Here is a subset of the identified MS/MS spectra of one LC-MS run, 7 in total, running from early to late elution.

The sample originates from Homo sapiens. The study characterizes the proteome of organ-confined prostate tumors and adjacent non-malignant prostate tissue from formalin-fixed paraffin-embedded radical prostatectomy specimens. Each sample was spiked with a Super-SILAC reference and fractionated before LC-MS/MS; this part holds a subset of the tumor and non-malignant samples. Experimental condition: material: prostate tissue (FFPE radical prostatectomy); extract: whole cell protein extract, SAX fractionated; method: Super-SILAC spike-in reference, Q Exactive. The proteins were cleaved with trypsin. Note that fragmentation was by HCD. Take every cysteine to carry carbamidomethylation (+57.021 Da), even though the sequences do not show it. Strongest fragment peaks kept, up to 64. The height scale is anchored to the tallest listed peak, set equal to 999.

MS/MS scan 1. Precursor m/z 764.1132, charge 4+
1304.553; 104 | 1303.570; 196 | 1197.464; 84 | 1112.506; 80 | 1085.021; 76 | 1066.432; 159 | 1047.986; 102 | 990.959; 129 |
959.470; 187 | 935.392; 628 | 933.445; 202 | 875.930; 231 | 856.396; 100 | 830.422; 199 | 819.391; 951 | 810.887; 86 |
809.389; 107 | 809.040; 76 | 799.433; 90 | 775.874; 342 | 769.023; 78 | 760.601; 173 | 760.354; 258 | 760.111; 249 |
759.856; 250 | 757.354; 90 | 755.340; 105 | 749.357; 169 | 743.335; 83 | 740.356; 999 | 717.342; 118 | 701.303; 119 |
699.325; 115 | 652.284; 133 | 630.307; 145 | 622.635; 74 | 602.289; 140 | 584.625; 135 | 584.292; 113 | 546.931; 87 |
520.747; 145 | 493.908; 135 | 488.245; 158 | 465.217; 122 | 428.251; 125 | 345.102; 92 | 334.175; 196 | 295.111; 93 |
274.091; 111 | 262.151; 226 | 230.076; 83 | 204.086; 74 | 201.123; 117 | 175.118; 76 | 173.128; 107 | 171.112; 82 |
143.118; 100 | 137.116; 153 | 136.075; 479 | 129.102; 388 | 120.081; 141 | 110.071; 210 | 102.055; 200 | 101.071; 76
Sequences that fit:
* KALDSN(deam)SLENDDLSAPGREPGHFNPESR (almost certain)
Error: +3.7 ppm
From protein: Leucine-rich repeat flightless-interacting protein 1 (LRRFIP1, Q32MZ4)
Peak assignments:
m/z 175.118: y1
m/z 262.151: y2
m/z 488.245: y4
m/z 602.289: y5
m/z 749.357: y6
m/z 520.747: y9^2
m/z 740.356: y13^2
m/z 493.908: y13^3
m/z 775.874: y14^2
m/z 819.391: y15^2
m/z 875.930: y16^2
m/z 584.292: y16^3
m/z 933.445: y17^2
m/z 622.635: y17^3
m/z 990.959: y18^2
m/z 1047.986: y19^2
m/z 1112.506: y20^2
m/z 428.251: b4
m/z 630.307: b6
m/z 717.342: b7
m/z 830.422: b8
m/z 959.470: b9
m/z 1303.570: b12
m/z 652.284: b12^2
m/z 769.023: b22^3
m/z 699.325: b7-18
m/z 743.335: b14-18^2
m/z 759.856: precursor-17^4
m/z 173.128: int SL-28
m/z 201.123: int SL
m/z 230.076: int ND
m/z 345.102: int NDD
m/z 102.055: immonium E
m/z 110.071: immonium H
m/z 120.081: immonium F
m/z 584.625: y16^3 isotope
m/z 760.111: precursor-17^4 isotope

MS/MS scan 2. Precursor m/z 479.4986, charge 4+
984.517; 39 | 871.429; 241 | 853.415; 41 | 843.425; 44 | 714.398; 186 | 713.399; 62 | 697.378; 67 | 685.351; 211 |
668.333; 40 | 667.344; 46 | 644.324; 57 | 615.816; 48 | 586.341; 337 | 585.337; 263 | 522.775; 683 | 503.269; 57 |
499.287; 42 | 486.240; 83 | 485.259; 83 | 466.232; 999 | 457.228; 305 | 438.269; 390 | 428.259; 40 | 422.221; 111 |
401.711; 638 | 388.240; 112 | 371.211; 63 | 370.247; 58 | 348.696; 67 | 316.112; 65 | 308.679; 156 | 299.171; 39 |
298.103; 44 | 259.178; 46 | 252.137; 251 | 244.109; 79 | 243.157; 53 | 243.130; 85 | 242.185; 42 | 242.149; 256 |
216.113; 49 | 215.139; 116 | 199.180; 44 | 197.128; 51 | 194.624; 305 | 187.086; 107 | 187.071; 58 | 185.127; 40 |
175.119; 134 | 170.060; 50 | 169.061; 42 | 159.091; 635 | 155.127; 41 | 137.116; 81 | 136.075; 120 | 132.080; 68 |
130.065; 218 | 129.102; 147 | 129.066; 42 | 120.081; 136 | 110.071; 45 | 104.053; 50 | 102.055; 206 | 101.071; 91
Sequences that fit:
* KLQEEGWLEGELN(deam)GRR (almost certain)
Error: +3.0 ppm
From protein: CD2-associated protein (CD2AP, Q9Y5K6)
Peak assignments:
m/z 175.119: y1
m/z 388.240: y3
m/z 194.624: y3^2
m/z 503.269: y4
m/z 252.137: y4^2
m/z 308.679: y5^2
m/z 401.711: y7^2
m/z 466.232: y8^2
m/z 522.775: y9^2
m/z 615.816: y10^2
m/z 644.324: y11^2
m/z 242.185: b2
m/z 370.247: b3
m/z 499.287: b4
m/z 685.351: b6
m/z 871.429: b7
m/z 984.517: b8
m/z 371.211: y3-17
m/z 485.259: y4-18
m/z 486.240: y4-17
m/z 457.228: y8-18^2
m/z 667.344: b6-18
m/z 853.415: b7-18
m/z 169.061: int EG-18
m/z 187.071: int EG
m/z 216.113: int GW-28
m/z 242.149: int LQ
m/z 244.109: int GW
m/z 298.103: int EEG-18
m/z 316.112: int EEG
m/z 101.071: immonium Q
m/z 102.055: immonium E
m/z 159.091: immonium W

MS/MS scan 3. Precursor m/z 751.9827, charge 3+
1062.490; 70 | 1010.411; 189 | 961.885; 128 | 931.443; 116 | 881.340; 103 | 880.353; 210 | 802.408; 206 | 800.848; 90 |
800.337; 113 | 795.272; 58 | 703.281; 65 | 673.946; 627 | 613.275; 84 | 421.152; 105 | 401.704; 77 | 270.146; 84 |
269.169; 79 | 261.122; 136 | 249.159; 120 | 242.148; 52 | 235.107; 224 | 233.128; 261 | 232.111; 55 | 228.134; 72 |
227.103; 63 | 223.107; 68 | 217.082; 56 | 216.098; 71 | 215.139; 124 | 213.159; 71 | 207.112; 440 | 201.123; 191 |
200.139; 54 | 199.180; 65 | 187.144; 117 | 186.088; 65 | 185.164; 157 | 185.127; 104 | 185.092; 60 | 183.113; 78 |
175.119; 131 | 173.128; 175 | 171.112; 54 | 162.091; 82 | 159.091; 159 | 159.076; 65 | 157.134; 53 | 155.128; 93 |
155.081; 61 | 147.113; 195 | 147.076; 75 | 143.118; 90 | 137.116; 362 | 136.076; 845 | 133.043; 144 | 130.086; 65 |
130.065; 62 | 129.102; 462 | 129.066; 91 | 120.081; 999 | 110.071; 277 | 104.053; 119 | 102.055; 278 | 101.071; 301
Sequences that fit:
* FSPYCVCDYMEPERGSEK (almost certain)
Error: +3.8 ppm
From protein: Tuberin (TSC2, P49815)
Peak assignments:
m/z 147.113: y1
m/z 802.408: y7
m/z 401.704: y7^2
m/z 931.443: y8
m/z 1062.490: y9
m/z 613.275: y10^2
m/z 800.337: y13^2
m/z 880.353: y14^2
m/z 961.885: y15^2
m/z 1010.411: y16^2
m/z 673.946: y16^3
m/z 235.107: b2
m/z 129.102: y1-18
m/z 130.086: y1-17
m/z 207.112: a2
m/z 421.152: int PYC
m/z 795.272: int PYCVCD
m/z 102.055: immonium E
m/z 104.053: immonium M
m/z 120.081: immonium F
m/z 133.043: immonium C(cam)
m/z 136.076: immonium Y

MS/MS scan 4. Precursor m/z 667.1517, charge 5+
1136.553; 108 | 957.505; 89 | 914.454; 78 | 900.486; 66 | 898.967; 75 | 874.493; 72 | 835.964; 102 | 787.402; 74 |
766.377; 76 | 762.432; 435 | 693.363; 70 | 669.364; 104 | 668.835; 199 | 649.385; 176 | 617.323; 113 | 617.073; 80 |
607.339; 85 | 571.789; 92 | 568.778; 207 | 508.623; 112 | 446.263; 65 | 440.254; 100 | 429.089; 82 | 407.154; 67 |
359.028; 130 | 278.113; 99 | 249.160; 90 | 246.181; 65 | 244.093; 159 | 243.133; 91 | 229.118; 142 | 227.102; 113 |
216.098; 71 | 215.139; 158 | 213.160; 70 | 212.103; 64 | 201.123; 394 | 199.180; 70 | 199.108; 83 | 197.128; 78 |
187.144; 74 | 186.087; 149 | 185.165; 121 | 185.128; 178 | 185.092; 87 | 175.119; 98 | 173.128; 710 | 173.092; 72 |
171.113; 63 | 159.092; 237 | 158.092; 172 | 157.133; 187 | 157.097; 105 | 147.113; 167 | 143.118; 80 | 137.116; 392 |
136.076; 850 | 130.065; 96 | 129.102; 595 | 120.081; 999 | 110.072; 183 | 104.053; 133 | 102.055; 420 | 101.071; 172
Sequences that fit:
* NALKQETEVELYNEFPEPIKLDKNDRAK (highly likely)
Error: +3.8 ppm
From protein: Ras-related protein Rab-7a (RAB7A, P51149)
Peak assignments:
m/z 147.113: y1
m/z 649.385: y11^2
m/z 762.432: y13^2
m/z 508.623: y13^3
m/z 835.964: y14^2
m/z 900.486: y15^2
m/z 957.505: y16^2
m/z 186.087: b2
m/z 914.454: b8
m/z 571.789: b10^2
m/z 129.102: y1-18
m/z 201.123: y2-17
m/z 158.092: a2
m/z 407.154: int YNE
m/z 101.071: immonium Q
m/z 102.055: immonium E
m/z 120.081: immonium F
m/z 136.076: immonium Y

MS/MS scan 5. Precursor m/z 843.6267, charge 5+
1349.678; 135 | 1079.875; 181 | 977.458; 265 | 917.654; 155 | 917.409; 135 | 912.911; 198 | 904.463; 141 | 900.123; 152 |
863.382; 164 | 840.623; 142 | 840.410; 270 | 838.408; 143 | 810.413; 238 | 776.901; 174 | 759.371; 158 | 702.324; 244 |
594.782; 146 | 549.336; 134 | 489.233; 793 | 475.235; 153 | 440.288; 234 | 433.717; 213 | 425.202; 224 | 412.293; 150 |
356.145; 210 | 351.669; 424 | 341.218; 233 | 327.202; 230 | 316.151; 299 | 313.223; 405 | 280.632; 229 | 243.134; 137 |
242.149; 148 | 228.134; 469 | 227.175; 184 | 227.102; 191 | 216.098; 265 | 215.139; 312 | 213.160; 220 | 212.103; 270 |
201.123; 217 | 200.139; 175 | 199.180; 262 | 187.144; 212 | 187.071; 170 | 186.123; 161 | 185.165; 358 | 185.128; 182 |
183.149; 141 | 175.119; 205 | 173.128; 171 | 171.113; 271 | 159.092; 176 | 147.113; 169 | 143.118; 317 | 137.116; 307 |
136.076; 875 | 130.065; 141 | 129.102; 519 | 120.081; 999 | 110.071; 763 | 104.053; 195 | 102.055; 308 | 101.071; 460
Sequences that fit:
* HSTPHAAFQPNSQIGEEMSQNSFIKQYLEKQQELLR (highly likely)
Error: +7.6 ppm
From protein: Apoptotic chromatin condensation inducer in the nucleus (ACIN1, Q9UKV3)
Peak assignments:
m/z 175.119: y1
m/z 1349.678: y22^2
m/z 900.123: y22^3
m/z 1079.875: y27^3
m/z 212.103: b4^2
m/z 280.632: b5^2
m/z 316.151: b6^2
m/z 702.324: b7
m/z 351.669: b7^2
m/z 425.202: b8^2
m/z 977.458: b9
m/z 489.233: b9^2
m/z 594.782: b11^2
m/z 101.071: immonium Q
m/z 102.055: immonium E
m/z 104.053: immonium M
m/z 110.071: immonium H
m/z 120.081: immonium F
m/z 136.076: immonium Y

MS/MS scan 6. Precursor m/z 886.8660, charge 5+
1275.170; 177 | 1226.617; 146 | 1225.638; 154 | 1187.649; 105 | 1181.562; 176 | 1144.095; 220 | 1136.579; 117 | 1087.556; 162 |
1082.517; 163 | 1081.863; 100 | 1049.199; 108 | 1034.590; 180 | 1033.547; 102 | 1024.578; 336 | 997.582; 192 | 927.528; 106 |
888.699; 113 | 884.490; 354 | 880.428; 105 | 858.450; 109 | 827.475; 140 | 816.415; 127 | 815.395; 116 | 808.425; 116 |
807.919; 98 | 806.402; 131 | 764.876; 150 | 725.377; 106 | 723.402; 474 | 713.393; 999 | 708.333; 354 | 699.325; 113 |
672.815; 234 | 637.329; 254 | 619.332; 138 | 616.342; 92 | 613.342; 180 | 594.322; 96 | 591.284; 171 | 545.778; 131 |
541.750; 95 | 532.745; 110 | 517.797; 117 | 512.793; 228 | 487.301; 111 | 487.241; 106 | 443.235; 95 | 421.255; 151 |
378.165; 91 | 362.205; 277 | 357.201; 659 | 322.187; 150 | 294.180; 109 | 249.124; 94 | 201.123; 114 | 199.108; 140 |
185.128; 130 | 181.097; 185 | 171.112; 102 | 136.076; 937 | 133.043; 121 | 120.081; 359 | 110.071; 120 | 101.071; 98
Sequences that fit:
* LAHVSEPSTCVYALTFETPLVCHPHALLVYPTLPEALQR (highly likely)
Error: +7.5 ppm
From protein: N-acetylglucosamine-1-phosphotransferase subunit gamma (GNPTG, Q9UJJ9)
Peak assignments:
m/z 487.301: y4
m/z 616.342: y5
m/z 713.393: y6
m/z 357.201: y6^2
m/z 927.528: y8
m/z 1024.578: y9
m/z 512.793: y9^2
m/z 1187.649: y10
m/z 594.322: y10^2
m/z 185.128: b2
m/z 322.187: b3
m/z 421.255: b4
m/z 637.329: b6
m/z 541.750: b10^2
m/z 1181.562: b11
m/z 591.284: b11^2
m/z 672.815: b12^2
m/z 708.333: b13^2
m/z 764.876: b14^2
m/z 815.395: b15^2
m/z 532.745: b10-18^2
m/z 699.325: b13-18^2
m/z 806.402: b15-18^2
m/z 171.112: int TP-28
m/z 181.097: int TP-18
m/z 199.108: int TP
m/z 249.124: int TF
m/z 362.205: int LTF
m/z 378.165: int TFE
m/z 101.071: immonium Q
m/z 110.071: immonium H
m/z 120.081: immonium F
m/z 133.043: immonium C(cam)
m/z 136.076: immonium Y

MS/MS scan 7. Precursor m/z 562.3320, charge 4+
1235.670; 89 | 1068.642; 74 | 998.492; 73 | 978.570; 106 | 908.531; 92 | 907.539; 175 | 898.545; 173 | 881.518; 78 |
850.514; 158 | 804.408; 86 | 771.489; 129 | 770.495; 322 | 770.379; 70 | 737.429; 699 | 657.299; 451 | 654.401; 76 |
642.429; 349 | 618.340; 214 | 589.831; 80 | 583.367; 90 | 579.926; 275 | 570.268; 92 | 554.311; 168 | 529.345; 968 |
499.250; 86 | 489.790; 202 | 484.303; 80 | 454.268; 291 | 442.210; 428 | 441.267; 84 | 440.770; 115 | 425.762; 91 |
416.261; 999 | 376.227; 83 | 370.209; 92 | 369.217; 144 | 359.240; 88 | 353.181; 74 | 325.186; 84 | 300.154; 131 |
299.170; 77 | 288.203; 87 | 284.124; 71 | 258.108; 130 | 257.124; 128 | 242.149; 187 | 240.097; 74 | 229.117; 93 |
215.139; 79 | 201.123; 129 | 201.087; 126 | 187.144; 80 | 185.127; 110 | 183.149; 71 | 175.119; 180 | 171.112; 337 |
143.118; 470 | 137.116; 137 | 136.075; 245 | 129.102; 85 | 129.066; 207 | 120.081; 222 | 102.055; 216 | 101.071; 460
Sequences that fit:
* VVRVPADLGAEAGLQQLLGALR (almost certain)
Error: +3.7 ppm
From protein: Sepiapterin reductase (SPR, P35270)
Peak assignments:
m/z 175.119: y1
m/z 288.203: y2
m/z 359.240: y3
m/z 416.261: y4
m/z 529.345: y5
m/z 642.429: y6
m/z 898.545: y8
m/z 1068.642: y10
m/z 737.429: b7
m/z 369.217: b7^2
m/z 850.514: b8
m/z 425.762: b8^2
m/z 907.539: b9
m/z 454.268: b9^2
m/z 978.570: b10
m/z 489.790: b10^2
m/z 554.311: b11^2
m/z 589.831: b12^2
m/z 1235.670: b13
m/z 618.340: b13^2
m/z 881.518: y8-17
m/z 441.267: y8-17^2
m/z 129.066: int GA
m/z 143.118: int LG-28
m/z 171.112: int LG
m/z 185.127: int AL
m/z 201.087: int AE
m/z 201.123: int DL-28
m/z 229.117: int DL
m/z 240.097: int GAE-18
m/z 242.149: int LQ
m/z 257.124: int QQ
m/z 258.108: int GAE
m/z 284.124: int PAD
m/z 299.170: int GLQ
m/z 300.154: int ADL
m/z 370.209: int LQQ
m/z 101.071: immonium Q
m/z 102.055: immonium E